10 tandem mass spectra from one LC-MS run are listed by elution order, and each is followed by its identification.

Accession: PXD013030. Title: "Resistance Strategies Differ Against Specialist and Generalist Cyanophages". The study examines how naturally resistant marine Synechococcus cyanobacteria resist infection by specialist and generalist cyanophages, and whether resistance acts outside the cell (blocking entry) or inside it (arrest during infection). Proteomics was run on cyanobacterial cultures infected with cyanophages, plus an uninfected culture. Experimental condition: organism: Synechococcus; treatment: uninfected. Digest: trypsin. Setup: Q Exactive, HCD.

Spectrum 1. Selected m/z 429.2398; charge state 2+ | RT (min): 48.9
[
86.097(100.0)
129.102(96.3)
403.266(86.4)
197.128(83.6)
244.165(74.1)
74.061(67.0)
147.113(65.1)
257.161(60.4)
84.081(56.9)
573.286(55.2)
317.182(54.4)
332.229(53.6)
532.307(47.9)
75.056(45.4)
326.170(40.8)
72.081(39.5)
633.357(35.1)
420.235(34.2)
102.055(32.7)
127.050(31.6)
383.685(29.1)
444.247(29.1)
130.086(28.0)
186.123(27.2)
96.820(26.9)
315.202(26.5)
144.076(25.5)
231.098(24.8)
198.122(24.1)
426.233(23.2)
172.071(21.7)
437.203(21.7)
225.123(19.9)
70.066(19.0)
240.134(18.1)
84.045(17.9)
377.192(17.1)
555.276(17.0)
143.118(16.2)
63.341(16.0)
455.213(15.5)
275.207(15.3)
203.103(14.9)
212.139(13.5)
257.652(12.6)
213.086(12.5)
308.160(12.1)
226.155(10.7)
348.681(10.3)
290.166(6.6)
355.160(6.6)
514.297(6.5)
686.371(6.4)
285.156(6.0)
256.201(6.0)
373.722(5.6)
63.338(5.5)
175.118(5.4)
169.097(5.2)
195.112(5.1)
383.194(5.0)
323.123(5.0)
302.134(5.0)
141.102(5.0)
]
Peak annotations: 147.113 y1 +K | 275.207 y2 +K | 332.229 y3 +G | 403.266 y4 +A | 532.307 y5 +E | 633.357 y6 +T | 317.182 y6²⁺ | 373.722 y7²⁺ +L | 225.123 b2 +(pyro)-QL | 326.170 b3 +T | 455.213 b4 +E | 129.102 y1-H2O | 130.086 y1-NH3 | 315.202 y3-NH3 | 514.297 y5-H2O | 257.652 y5-H2O²⁺ | 308.160 b3-H2O | 437.203 b4-H2O | 84.045 a1 | 197.128 a2 | 420.235 p-H2O²⁺ | 186.123 internal GK | 203.103 internal TE-CO | 213.086 internal TE-H2O | 231.098 internal TE | 257.161 internal AGK | 302.134 internal TEA | 74.061 Imm-T | 84.081 Imm-K-NH3 | 86.097 Imm-L/I | 102.055 Imm-E
Candidate peptides:
1. (pyro)-QLTEAGKK [0.99]
Precursor mass error: -0.4 ppm
Stretches of unproven order: none

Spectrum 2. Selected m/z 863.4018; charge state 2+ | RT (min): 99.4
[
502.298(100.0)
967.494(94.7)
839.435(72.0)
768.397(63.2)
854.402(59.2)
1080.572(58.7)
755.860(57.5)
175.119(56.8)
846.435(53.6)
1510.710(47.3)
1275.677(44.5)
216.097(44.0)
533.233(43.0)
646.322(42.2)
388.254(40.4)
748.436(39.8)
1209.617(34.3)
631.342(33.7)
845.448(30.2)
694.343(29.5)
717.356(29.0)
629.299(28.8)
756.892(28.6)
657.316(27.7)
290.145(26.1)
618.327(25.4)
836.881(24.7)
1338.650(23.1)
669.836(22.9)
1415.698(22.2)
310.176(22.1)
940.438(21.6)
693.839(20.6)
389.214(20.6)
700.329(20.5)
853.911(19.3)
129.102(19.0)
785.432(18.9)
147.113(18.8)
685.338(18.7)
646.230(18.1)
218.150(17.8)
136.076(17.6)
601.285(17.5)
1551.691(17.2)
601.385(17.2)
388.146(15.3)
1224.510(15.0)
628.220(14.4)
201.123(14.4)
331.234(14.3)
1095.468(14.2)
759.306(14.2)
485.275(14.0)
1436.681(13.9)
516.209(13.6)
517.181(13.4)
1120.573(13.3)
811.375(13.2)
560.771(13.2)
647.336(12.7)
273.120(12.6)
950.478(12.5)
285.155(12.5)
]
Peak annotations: 175.119 y1 +R | 290.145 y2 +D | 389.214 y3 +V | 502.298 y4 +L | 631.342 y5 +E | 768.397 y6 +H | 839.435 y7 +A | 967.494 y8 +Q | 1080.572 y9 +I | 1209.617 y10 +E | 1338.650 y11 +E | 669.836 y11²⁺ | 1510.710 y13 +GD | 755.860 y13²⁺ | 216.097 b2 +SQ | 273.120 b3 +G | 388.146 b4 +D | 646.230 b6 +EE | 1095.468 b10 | 1224.510 b11 +E | 1551.691 b14 +LVD | 485.275 y4-NH3 | 811.375 y14-NH3²⁺ | 628.220 b6-H2O | 854.402 p-H2O²⁺
Candidate peptides:
1. SQGDEEIQAHELVDR [0.99]
Precursor mass error: -4.3 ppm
Stretches of unproven order: S1-Q2

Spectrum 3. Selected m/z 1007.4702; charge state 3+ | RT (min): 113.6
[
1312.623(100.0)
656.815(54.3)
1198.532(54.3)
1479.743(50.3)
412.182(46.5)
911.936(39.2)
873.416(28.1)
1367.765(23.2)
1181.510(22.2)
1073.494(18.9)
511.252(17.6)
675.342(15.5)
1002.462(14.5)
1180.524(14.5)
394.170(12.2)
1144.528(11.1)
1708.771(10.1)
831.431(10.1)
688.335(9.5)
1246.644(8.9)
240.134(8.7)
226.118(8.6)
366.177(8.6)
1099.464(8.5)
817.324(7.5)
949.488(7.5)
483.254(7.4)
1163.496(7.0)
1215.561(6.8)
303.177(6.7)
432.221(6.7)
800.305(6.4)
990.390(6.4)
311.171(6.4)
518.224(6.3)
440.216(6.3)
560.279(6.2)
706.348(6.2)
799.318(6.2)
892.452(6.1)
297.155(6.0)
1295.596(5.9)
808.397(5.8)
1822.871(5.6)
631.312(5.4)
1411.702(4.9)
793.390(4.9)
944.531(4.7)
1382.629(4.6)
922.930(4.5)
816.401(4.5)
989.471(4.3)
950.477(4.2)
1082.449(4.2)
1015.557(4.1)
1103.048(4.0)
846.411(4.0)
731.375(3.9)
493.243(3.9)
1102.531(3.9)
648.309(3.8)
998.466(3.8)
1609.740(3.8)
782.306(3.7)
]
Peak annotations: 303.177 y2 +QR | 432.221 y3 +E | 560.279 y4 +Q | 688.335 y5 +Q | 816.401 y6 +Q | 873.416 y7 +G | 1002.462 y8 +E | 1073.494 y9 +A | 1144.528 y10 +A | 1215.561 y11 +A | 1312.623 y12 +P | 656.815 y12²⁺ | 1411.702 y13 +V | 706.348 y13²⁺ | 1822.871 y18 | 911.936 y18²⁺ | 1102.531 y22²⁺ | 817.324 b8 | 1099.464 b11 +PNA | 1198.532 b12 +V | 1295.596 b13 +P | 1708.771 b18 | 648.309 y12-NH3²⁺ | 799.318 b8-H2O | 800.305 b8-NH3 | 1082.449 b11-NH3 | 1180.524 b12-H2O | 1181.510 b12-NH3 | 226.118 internal PQ | 240.134 internal PAA | 297.155 internal PGAA | 311.171 internal PAAA | 412.182 internal PGAAD | 440.216 internal PAAAE | 511.252 internal PGAADV
Candidate peptides:
1. TDSSPQSNPNAVPGAADVPAAAEGQQQEQR [0.99]
Precursor mass error: +0.7 ppm
Stretches of unproven order: T1-N8, P9-A11, G14-D17, Q29-R30

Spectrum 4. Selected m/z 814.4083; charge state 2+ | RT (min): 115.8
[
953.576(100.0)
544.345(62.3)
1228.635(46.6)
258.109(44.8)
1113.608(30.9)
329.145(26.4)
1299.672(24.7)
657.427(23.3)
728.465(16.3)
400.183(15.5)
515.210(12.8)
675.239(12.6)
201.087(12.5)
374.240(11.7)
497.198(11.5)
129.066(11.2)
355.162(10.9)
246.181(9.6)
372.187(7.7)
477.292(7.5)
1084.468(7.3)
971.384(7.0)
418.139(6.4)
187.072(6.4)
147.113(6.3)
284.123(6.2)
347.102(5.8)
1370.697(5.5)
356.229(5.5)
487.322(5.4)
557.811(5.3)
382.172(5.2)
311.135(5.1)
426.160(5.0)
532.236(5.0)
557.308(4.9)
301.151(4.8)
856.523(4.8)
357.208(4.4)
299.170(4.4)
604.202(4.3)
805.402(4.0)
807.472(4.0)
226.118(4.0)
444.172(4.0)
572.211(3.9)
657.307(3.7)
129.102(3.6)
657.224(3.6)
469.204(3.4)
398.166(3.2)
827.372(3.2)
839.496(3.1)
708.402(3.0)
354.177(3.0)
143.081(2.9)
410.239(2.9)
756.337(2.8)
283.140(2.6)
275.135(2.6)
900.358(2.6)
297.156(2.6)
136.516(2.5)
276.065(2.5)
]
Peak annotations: 147.113 y1 +K | 246.181 y2 +V | 374.240 y3 +Q | 487.322 y4 +L | 544.345 y5 +G | 657.427 y6 +I | 728.465 y7 +A | 856.523 y8 +Q | 953.576 y9 +P | 477.292 y9²⁺ | 1113.608 y10 +C(cam) | 557.308 y10²⁺ | 1228.635 y11 +D | 1299.672 y12 +A | 1370.697 y13 +A | 129.066 b2 +AG | 258.109 b3 +E | 329.145 b4 +A | 400.183 b5 +A | 515.210 b6 +D | 675.239 b7 +C(cam) | 900.358 b9 +PQ | 971.384 b10 +A | 1084.468 b11 +I | 129.102 y1-H2O | 356.229 y3-H2O | 839.496 y8-NH3 | 311.135 b4-H2O | 382.172 b5-H2O | 497.198 b6-H2O | 657.224 b7-H2O | 301.151 a4 | 372.187 a5 | 805.402 p-H2O²⁺ | 143.081 internal AA | 187.072 internal GE | 201.087 internal EA | 226.118 internal PQ | 276.065 internal DC(cam) | 297.156 internal PQA | 299.170 internal GLQ | 347.102 internal ADC(cam) | 410.239 internal PQAI | 418.139 internal AADC(cam) | 557.811 y10²⁺ isotope
Candidate peptides:
1. AGEAADC(cam)PQAIGLQVK [0.99]
Precursor mass error: -0.9 ppm
Stretches of unproven order: A1-G2

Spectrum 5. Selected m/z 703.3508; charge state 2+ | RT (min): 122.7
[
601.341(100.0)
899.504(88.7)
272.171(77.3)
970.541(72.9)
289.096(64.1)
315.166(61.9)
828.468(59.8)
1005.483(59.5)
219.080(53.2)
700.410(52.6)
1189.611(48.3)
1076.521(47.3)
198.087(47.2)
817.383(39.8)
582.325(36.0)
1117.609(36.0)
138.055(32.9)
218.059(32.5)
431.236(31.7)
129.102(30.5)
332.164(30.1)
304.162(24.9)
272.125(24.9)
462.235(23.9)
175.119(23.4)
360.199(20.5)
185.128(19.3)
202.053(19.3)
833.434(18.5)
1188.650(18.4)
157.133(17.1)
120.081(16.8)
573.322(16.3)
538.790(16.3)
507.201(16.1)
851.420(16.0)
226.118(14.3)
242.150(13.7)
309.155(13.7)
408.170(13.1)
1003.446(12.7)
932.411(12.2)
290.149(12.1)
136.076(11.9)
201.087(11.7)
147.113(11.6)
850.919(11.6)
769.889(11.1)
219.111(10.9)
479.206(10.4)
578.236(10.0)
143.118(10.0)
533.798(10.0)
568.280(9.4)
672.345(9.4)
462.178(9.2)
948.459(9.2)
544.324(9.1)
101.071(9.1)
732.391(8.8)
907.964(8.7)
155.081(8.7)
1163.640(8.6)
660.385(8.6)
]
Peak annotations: 175.119 y1 +R | 360.199 y4 +GGA | 431.236 y5 +A | 544.324 y6 +I | 601.341 y7 +G | 700.410 y8 +V | 828.468 y9 +Q | 899.504 y10 +A | 970.541 y11 +A | 1117.609 y12 +F | 1188.650 y13 +A | 218.059 b2 +GC(cam) | 289.096 b3 +A | 507.201 b5 +FA | 578.236 b6 +A | 479.206 a5 | 242.150 internal GIA | 290.149 internal AFA | 101.071 Imm-Q | 120.081 Imm-F
Candidate peptides:
1. GC(cam)AFAAQVGIAGGAR [0.99]
Precursor mass error: -4.4 ppm
Stretches of unproven order: G1-C2, G12-A14

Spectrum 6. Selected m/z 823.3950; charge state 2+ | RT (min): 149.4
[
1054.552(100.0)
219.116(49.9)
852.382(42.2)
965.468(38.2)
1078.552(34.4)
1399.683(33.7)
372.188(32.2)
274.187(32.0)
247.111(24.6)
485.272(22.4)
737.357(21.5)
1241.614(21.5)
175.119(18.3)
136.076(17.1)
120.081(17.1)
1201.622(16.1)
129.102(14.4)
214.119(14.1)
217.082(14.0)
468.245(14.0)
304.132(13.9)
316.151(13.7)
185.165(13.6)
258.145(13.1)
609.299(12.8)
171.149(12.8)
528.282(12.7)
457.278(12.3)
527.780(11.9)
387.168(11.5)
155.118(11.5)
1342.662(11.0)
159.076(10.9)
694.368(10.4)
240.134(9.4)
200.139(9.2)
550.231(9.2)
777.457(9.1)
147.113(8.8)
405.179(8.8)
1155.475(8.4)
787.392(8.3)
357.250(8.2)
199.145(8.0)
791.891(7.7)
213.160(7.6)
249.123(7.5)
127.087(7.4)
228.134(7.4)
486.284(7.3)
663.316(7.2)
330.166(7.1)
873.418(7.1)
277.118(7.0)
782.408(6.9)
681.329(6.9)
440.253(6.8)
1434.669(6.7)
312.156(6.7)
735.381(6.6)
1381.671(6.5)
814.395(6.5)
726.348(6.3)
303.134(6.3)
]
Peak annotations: 175.119 y1 +R | 274.187 y2 +V | 609.299 y5 +GYD | 737.357 y6 +Q | 852.382 y7 +D | 965.468 y8 +I | 1078.552 y9 +L | 1241.614 y10 +Y | 1342.662 y11 +T | 1399.683 y12 +G | 247.111 b2 +M(ox)V | 304.132 b3 +G | 405.179 b4 +T | 681.329 b6 +YL | 372.188 y3-NH3 | 1381.671 y12-H2O | 240.134 b3-CH4SO | 387.168 b4-H2O | 550.231 b5-H2O | 663.316 b6-H2O | 219.116 a2 | 814.395 p-H2O²⁺ | 159.076 internal GT | 258.145 internal VGT | 136.076 Imm-Y
Candidate peptides:
1. M(ox)VGTYLIDQGYDVR [0.99]
Precursor mass error: -3.8 ppm
Stretches of unproven order: M1-V2, G10-D12

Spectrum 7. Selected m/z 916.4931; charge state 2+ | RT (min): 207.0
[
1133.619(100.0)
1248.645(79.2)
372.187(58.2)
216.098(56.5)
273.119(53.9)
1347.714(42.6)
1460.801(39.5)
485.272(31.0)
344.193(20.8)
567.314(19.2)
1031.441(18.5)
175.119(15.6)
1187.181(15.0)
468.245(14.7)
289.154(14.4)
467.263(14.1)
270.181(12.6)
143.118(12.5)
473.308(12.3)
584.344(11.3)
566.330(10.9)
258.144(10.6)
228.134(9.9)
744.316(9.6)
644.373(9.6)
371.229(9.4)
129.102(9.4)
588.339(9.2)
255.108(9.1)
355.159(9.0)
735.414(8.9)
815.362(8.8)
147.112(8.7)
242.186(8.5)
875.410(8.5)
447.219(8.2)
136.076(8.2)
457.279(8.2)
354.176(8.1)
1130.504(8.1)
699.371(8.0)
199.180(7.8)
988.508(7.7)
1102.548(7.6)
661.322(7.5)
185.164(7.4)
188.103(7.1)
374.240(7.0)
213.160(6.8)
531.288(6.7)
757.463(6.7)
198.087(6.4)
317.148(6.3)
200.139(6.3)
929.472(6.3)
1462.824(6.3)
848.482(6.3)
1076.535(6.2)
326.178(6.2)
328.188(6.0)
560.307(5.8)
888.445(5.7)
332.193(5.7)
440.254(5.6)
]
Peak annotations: 147.112 y1 +K | 374.240 y3 +QV | 473.308 y4 +V | 588.339 y5 +D | 848.482 y7 +LF | 1133.619 y10 +PST | 567.314 y10²⁺ | 1248.645 y11 +D | 1347.714 y12 +V | 1460.801 y13 +L | 216.098 b2 +NT | 273.119 b3 +G | 372.187 b4 +V | 485.272 b5 +L | 584.344 b6 +V | 699.371 b7 +D | 129.102 y1-H2O | 198.087 b2-H2O | 255.108 b3-H2O | 354.176 b4-H2O | 355.159 b4-NH3 | 467.263 b5-H2O | 468.245 b5-NH3 | 566.330 b6-H2O | 188.103 a2 | 344.193 a4 | 457.279 a5 | 185.164 internal VL-CO | 200.139 internal VQ-CO | 213.160 internal VL | 228.134 internal VQ | 258.144 internal TGV | 270.181 internal GVL | 328.188 internal LVD | 371.229 internal TGVL | 661.322 internal PSTLFD
Candidate peptides:
1. NTGVLVDPSTLFDVQVK [0.99]
Precursor mass error: -0.6 ppm
Stretches of unproven order: N1-T2, P8-T10, L11-F12, Q15-V16

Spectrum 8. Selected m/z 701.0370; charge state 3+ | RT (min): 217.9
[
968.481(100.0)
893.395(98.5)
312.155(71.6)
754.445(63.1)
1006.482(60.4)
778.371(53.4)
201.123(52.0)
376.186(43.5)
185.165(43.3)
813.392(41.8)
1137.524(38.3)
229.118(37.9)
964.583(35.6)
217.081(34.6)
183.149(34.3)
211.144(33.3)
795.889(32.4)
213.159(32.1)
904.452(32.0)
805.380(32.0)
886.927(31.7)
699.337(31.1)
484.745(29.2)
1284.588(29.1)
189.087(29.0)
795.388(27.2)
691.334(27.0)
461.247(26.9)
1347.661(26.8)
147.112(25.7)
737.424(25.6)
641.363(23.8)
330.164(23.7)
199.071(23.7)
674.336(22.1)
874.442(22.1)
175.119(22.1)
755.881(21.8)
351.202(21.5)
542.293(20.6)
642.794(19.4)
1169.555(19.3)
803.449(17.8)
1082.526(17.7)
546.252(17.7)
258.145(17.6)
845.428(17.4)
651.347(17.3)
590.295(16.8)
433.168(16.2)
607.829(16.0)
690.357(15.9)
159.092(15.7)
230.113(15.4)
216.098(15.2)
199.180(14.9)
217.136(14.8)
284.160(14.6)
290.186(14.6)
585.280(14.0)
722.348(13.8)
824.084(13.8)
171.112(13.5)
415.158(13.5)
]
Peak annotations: 147.112 y1 +K | 461.247 y3 +WQ | 590.295 y4 +E | 691.334 y5 +T | 778.371 y6 +S | 893.395 y7 +D | 1006.482 y8 +L | 1137.524 y9 +M | 1347.661 y11 +PL | 674.336 y11²⁺ | 213.159 b2 +LV | 641.363 b6 | 754.445 b7 +L | 964.583 b9 +PL | 258.145 y2-NH3 | 737.424 b7-NH3 | 185.165 a2 | 159.092 Imm-W
Candidate peptides:
1. LVTNVNLPLMLDSTEWQK [0.99]
Precursor mass error: -1.6 ppm
Stretches of unproven order: L1-V2, T3-N6, P8-L9, W16-Q17

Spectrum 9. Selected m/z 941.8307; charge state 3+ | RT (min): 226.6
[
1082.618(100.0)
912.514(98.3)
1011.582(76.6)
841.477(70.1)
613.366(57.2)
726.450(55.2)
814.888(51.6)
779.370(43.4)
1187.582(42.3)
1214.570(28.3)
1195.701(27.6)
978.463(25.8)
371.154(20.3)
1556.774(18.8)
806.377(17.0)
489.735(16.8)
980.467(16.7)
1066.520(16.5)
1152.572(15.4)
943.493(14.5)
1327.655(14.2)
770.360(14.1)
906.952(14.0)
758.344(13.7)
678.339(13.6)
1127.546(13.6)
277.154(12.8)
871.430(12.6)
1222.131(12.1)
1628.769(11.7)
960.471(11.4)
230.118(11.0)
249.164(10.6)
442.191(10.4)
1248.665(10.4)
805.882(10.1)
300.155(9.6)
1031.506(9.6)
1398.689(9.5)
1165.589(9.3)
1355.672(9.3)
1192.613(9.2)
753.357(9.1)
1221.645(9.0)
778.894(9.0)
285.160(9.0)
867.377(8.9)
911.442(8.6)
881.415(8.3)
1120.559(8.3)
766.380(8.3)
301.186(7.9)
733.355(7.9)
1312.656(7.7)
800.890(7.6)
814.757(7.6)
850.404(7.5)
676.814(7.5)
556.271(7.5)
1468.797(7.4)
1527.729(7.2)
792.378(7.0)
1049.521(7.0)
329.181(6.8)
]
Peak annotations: 613.366 y5 | 726.450 y6 +L | 841.477 y7 +D | 912.514 y8 +A | 1011.582 y9 +V | 1082.618 y10 +A | 1195.701 y11 +I | 1468.797 y14 +SDA | 277.154 b2 +YL | 1187.582 b10 | 1355.672 b12 +PA | 678.339 b12²⁺ | 779.370 b14²⁺ +SD | 1628.769 b15 +A | 814.888 b15²⁺ | 871.430 b16²⁺ +I | 906.952 b17²⁺ +A | 1049.521 b20²⁺ +VAD | 770.360 b14-H2O²⁺ | 805.882 b15-H2O²⁺ | 806.377 b15-NH3²⁺ | 300.155 internal DAI | 371.154 internal PASD | 442.191 internal PASDA
Candidate peptides:
1. YLLGNLHDFNPASDAIAVADLPLLDR [0.90]
Precursor mass error: +3.5 ppm
Stretches of unproven order: Y1-L2, L3-N10, P11-A12, S13-D14, P22-R26

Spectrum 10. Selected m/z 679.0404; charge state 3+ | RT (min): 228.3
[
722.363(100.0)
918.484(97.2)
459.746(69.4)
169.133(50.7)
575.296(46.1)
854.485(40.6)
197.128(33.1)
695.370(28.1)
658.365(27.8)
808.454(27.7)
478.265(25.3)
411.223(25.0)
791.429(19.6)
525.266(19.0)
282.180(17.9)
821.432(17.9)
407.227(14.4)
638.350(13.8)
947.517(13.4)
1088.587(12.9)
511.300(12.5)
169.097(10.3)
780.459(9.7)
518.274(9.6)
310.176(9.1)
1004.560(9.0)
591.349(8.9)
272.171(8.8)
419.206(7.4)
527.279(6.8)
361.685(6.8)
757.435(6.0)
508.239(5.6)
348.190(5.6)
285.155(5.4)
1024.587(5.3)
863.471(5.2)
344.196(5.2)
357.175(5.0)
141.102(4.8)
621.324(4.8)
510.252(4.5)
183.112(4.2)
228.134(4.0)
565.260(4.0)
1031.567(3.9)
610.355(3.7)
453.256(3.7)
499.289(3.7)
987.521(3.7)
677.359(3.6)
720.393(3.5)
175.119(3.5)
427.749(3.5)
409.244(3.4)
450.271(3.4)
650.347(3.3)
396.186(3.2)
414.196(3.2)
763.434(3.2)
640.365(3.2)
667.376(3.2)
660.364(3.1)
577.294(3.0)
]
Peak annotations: 175.119 y1 +R | 272.171 y2 +P | 419.206 y3 +M(ox) | 518.274 y4 +V | 575.296 y5 +G | 722.363 y6 +F | 361.685 y6²⁺ | 821.432 y7 +V | 411.223 y7²⁺ | 918.484 y8 +P | 459.746 y8²⁺ | 1031.567 y9 +L | 1088.587 y10 +G | 658.365 y12²⁺ +NL | 863.471 y16²⁺ | 310.176 b3 +(pyro)-QVV | 407.227 b4 +P | 478.265 b5 +A | 591.349 b6 +L | 720.393 b7 +E | 947.517 b9 +NL | 511.300 y5-CH4SO | 757.435 y7-CH4SO | 854.485 y8-CH4SO | 427.749 y8-CH4SO²⁺ | 1024.587 y10-CH4SO | 987.521 b10-NH3 | 183.112 a2 | 282.180 a3 | 450.271 a5 | 141.102 internal PA-CO | 169.097 internal PA | 169.133 internal VP-CO | 197.128 internal VP | 228.134 internal NL | 285.155 internal NLG | 344.196 internal PVF | 357.175 internal LEN | 414.196 internal ENLG | 525.266 internal PALEN | 638.350 internal PALENL
Candidate peptides:
1. (pyro)-QVVPALENLGLPVFGVM(ox)PR [0.99]
Precursor mass error: +1.1 ppm
Stretches of unproven order: Q1-V3, N8-L9